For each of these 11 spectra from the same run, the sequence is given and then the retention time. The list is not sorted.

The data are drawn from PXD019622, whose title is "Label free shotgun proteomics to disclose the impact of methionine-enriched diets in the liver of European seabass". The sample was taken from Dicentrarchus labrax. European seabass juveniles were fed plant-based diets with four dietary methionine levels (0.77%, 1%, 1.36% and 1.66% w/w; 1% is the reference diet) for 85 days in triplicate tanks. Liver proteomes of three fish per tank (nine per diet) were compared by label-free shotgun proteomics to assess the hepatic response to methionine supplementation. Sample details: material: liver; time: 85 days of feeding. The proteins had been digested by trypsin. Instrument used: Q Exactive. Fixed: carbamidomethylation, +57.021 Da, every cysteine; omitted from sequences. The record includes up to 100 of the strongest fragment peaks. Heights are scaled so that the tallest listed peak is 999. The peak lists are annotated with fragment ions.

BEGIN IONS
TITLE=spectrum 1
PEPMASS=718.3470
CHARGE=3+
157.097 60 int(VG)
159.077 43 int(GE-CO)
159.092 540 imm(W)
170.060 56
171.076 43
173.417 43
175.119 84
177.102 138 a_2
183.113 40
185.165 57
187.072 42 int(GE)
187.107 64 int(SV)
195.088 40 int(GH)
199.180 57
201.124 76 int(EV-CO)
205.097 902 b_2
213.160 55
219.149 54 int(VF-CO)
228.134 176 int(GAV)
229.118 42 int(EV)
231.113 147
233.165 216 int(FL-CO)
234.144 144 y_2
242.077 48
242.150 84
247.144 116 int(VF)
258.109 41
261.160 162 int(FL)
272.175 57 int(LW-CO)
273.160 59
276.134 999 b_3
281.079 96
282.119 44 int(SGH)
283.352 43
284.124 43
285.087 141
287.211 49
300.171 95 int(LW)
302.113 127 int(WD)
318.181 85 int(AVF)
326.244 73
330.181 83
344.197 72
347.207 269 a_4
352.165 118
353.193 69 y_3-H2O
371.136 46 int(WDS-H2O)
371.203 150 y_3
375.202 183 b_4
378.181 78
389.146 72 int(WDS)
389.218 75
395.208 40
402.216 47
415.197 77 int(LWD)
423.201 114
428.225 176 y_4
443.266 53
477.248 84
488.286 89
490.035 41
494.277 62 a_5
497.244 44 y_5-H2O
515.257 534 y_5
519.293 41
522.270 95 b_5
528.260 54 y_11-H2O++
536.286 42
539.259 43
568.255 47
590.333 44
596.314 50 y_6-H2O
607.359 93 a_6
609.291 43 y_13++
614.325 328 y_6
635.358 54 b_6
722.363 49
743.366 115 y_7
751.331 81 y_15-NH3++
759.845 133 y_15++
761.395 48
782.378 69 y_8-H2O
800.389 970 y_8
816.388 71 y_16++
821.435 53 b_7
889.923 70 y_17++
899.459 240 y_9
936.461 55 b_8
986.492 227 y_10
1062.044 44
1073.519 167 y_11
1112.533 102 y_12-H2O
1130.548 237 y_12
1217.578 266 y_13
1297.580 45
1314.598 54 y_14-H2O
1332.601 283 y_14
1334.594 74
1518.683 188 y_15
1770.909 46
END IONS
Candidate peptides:
* FGAVFLWDSGSSVGEVSGHSK	99%
Elution time: 105.2 minutes

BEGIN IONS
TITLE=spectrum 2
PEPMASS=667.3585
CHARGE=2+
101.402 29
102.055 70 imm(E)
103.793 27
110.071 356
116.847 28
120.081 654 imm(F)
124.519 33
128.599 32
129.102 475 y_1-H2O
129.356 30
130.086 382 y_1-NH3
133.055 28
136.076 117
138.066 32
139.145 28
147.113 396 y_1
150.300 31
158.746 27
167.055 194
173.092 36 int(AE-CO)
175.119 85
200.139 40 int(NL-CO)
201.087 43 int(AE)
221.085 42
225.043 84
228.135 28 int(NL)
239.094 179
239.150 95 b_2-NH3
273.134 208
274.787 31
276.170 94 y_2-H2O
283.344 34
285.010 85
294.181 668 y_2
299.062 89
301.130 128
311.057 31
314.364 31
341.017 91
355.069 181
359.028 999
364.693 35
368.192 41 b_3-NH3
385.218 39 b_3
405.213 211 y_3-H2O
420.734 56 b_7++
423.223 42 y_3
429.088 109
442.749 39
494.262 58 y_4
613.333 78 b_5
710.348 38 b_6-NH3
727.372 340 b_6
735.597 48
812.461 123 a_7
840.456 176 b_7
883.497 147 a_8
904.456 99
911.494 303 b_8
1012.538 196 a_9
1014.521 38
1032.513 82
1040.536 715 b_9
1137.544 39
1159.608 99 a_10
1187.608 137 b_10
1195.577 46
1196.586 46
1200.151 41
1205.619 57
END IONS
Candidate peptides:
* VREVENLAEFK	99%
Elution time: 47.6 minutes

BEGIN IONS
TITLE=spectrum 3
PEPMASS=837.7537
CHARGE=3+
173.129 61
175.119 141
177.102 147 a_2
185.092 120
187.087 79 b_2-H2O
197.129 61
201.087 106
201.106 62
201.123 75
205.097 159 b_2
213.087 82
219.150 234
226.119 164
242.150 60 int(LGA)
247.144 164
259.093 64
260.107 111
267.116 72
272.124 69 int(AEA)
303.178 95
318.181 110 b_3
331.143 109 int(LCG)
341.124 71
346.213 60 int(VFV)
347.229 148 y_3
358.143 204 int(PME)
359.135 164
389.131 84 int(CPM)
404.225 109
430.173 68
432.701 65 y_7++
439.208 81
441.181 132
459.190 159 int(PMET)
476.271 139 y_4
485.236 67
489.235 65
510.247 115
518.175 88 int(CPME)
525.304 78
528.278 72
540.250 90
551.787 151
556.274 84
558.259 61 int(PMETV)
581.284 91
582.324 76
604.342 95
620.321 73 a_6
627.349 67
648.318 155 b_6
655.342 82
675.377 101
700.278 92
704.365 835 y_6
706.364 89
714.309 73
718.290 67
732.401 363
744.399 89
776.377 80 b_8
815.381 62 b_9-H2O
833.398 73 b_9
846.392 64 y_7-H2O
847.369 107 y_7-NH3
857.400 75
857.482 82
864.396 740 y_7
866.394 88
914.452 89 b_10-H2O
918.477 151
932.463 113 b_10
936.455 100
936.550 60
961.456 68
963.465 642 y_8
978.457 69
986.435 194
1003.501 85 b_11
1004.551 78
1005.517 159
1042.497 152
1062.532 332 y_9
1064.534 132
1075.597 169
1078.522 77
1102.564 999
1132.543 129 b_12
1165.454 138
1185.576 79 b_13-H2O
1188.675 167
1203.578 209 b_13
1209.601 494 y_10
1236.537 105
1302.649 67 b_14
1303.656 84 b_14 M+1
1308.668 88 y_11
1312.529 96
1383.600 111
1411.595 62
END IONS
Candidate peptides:
* GFLCGLGAGVAEAVFVVCPMETVK	99%
Elution time: 146.9 minutes

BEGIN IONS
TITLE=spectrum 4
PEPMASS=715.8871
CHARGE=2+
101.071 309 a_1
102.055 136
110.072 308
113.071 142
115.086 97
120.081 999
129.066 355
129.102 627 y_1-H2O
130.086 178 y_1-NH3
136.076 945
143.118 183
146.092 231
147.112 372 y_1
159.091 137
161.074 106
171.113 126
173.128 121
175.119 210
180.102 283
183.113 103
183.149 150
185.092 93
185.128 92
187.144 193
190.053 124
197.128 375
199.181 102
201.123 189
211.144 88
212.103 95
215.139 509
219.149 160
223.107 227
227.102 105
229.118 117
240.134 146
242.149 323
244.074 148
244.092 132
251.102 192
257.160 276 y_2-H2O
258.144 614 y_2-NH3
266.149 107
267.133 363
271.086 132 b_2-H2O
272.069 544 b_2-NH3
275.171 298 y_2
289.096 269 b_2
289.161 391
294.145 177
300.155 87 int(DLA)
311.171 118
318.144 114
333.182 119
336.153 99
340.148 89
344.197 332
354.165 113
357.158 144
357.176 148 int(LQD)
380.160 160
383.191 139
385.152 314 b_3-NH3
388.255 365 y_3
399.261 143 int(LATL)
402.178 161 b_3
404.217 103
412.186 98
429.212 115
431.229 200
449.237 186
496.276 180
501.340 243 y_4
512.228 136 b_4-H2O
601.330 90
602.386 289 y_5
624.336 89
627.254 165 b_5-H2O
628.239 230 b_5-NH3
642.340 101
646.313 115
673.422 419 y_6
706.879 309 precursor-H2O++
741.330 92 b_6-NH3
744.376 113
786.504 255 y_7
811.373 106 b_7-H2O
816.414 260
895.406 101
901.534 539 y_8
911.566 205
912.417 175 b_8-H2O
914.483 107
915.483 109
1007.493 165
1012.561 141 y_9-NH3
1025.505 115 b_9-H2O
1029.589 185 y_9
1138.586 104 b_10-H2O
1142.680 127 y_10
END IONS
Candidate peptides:
* QCLQDLATLIQK	99%
Elution time: 105.4 minutes

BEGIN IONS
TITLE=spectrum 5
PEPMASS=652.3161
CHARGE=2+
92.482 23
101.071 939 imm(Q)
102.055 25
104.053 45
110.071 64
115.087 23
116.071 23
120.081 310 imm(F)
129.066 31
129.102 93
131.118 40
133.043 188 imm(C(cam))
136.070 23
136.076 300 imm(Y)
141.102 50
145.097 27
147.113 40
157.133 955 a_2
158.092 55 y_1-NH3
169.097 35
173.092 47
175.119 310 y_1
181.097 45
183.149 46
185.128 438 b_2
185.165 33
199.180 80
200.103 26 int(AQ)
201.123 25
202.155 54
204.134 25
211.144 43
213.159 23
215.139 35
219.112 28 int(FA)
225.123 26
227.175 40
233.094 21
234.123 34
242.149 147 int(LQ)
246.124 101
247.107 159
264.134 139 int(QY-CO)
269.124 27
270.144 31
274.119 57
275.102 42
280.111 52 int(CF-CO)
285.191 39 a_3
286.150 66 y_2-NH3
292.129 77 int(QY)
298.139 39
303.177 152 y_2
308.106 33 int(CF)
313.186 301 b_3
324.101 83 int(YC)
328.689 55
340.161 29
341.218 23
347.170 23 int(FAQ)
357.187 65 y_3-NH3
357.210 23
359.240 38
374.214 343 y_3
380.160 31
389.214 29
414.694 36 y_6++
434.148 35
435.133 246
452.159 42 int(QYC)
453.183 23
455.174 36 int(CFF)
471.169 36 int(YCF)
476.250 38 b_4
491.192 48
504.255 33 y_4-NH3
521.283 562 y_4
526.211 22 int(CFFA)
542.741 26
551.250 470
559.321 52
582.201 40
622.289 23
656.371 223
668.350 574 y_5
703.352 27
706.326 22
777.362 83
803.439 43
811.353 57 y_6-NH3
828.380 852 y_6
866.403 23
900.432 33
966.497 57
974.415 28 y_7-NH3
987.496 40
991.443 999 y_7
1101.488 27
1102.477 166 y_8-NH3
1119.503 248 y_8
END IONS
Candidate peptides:
* ALQYCFFAQR	99%
Elution time: 90.0 minutes

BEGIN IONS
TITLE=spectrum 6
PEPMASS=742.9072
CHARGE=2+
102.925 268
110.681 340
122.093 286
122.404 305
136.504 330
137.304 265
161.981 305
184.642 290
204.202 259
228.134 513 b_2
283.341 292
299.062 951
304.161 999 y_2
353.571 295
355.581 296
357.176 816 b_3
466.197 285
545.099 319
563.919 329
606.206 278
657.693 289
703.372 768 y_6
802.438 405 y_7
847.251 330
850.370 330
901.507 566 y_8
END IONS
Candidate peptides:
* VQEVQVVGVKDER	99%
Elution time: 31.7 minutes

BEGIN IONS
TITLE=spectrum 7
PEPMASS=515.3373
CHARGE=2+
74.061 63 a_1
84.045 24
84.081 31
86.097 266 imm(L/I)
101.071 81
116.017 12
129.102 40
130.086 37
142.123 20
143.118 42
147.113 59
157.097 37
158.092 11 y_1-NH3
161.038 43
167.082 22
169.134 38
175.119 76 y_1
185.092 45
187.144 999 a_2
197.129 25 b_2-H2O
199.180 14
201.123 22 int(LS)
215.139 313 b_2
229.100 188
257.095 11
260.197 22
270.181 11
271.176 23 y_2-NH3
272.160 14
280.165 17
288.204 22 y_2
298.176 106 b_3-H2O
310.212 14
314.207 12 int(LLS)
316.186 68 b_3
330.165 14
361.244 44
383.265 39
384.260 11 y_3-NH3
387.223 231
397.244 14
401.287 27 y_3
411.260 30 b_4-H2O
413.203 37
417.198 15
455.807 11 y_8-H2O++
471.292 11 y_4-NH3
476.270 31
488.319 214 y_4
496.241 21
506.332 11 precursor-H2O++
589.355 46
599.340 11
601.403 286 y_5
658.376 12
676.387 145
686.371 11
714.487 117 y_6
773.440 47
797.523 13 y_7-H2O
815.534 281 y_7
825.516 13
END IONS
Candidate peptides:
* TLTLLSLLR	99%
Elution time: 134.8 minutes

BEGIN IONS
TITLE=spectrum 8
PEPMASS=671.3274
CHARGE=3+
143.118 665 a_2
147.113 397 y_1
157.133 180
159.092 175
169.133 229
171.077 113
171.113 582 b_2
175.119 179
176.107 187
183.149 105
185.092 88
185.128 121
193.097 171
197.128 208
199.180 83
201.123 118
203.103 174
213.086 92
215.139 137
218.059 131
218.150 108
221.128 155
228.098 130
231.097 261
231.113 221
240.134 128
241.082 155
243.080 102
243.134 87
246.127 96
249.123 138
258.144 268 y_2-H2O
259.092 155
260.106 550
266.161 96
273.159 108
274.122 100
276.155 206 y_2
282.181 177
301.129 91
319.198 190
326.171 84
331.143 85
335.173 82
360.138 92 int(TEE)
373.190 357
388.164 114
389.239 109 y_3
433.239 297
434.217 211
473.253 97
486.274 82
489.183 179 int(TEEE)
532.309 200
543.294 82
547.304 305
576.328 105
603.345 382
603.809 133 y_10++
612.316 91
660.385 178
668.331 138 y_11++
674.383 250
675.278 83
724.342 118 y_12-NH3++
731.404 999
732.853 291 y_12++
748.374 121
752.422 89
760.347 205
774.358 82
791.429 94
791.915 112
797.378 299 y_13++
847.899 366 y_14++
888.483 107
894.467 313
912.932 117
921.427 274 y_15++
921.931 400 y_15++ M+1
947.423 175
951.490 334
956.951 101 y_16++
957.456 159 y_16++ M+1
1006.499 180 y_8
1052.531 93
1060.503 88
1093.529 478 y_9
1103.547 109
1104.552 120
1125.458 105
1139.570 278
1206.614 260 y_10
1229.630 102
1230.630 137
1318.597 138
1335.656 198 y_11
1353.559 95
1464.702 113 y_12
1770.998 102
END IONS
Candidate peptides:
* VAFTEEEISNMRSELEK	99%
Another precursor seems to contribute: GPQYYHYESPMILAMGR (3+), giving y_1 175.119, y_4 434.217, y_5 547.304, y_6 660.385, y_7 791.429, y_8 888.483, y_10 1104.552, b_9 1125.458, b_11 1353.559
Elution time: 95.0 minutes

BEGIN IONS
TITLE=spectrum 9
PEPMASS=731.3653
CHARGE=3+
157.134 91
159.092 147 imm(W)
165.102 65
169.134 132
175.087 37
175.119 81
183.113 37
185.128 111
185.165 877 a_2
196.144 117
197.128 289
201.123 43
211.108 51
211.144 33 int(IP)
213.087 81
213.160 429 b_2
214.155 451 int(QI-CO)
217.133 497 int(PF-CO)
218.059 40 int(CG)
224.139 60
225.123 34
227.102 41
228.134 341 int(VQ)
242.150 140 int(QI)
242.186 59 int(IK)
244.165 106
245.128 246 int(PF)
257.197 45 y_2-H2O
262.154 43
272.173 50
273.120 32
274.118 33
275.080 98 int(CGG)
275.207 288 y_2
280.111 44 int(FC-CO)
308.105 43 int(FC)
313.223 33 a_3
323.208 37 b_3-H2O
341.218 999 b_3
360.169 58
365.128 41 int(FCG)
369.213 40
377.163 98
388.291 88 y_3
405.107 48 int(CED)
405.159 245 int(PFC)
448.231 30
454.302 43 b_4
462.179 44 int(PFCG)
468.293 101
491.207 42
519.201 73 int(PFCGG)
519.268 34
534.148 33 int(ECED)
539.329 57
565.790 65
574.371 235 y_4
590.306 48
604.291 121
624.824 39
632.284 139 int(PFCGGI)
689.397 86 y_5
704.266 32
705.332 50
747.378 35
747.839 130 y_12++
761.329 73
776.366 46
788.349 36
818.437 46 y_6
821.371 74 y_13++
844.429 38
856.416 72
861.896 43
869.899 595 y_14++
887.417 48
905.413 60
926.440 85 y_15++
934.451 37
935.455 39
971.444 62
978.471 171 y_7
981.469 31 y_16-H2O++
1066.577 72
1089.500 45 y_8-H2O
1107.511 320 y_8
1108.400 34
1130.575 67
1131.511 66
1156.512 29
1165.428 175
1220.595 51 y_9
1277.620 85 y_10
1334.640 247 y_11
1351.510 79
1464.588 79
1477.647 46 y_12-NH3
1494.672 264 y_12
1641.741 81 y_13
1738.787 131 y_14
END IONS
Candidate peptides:
* IVQIPFCGGIECEDWIKK	99%
Elution time: 110.5 minutes

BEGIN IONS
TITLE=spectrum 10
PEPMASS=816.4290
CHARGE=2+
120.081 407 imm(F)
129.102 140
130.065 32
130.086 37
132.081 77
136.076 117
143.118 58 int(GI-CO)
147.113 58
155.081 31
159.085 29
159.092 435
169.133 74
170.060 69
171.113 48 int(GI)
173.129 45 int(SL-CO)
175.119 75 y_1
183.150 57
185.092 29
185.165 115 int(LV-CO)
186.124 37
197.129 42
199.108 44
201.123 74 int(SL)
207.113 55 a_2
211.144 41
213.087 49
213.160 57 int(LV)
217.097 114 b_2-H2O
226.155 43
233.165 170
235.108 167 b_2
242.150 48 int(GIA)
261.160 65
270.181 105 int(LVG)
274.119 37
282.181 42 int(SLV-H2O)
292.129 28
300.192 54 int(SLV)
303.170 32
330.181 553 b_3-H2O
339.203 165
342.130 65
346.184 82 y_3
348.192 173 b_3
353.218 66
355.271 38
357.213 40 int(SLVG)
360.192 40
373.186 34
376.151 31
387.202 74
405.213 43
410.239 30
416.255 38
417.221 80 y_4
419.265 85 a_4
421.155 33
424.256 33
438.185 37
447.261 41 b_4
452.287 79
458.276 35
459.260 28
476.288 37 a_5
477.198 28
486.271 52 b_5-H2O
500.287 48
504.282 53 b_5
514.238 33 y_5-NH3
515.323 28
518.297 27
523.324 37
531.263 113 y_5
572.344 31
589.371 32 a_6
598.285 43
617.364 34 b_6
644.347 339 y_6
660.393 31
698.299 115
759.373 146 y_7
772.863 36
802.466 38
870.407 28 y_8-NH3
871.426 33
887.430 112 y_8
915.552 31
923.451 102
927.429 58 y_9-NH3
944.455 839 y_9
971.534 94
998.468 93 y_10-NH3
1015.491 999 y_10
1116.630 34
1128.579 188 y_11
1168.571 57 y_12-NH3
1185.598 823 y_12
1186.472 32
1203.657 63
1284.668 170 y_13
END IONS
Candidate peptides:
* FSLVGIAGQDLNAGNR	99%
Elution time: 104.9 minutes

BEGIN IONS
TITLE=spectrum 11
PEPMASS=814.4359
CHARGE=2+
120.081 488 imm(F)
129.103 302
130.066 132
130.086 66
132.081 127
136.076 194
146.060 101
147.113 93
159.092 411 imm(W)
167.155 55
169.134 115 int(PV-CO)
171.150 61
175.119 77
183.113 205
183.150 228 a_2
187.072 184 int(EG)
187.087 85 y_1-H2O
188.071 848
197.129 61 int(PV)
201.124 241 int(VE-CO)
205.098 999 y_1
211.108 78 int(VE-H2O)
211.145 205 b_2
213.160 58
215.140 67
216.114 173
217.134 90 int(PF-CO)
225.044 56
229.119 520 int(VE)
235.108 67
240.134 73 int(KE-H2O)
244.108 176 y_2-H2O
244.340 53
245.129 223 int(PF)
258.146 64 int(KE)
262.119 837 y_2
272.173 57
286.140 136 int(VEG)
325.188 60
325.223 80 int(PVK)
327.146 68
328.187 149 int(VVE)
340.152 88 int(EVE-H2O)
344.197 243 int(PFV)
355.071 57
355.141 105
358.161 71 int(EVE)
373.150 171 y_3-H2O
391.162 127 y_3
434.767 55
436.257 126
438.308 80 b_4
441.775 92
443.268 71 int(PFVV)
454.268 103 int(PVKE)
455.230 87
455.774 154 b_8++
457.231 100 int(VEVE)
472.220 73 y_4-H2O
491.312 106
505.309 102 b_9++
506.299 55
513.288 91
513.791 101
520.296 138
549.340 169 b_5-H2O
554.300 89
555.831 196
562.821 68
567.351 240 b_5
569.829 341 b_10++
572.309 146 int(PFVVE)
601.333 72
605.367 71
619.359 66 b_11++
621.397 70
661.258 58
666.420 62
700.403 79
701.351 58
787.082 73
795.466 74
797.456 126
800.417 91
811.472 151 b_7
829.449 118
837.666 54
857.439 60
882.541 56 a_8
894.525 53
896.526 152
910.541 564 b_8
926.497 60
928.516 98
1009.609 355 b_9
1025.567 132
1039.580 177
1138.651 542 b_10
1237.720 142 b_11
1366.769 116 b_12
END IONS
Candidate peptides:
* IPVKEPFVVEVEGW	90%
Elution time: 128.5 minutes